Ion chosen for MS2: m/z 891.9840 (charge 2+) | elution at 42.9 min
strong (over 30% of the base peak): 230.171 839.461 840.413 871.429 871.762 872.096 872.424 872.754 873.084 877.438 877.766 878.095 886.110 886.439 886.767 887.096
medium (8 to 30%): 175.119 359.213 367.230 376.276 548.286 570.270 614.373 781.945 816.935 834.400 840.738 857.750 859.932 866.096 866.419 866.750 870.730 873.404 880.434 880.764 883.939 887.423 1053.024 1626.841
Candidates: {"[+229.1629]-EVGVYEALK[+229.1629]DDS": "outside chance, 35%"}
Annotated peaks:
b1	359.21
b4	614.37
b10²⁺	781.95
b11²⁺	839.46
tag ion	230.17

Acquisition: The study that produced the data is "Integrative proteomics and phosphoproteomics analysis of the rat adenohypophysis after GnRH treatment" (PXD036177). Biological source: Rattus norvegicus. Sample conditions: material: adenohypophysis; multiplexed conditions: negative control and GnRH (gonadorelin) treated. Protein cleavage by trypsin. How were the spectra acquired? On Q Exactive HF, using HCD.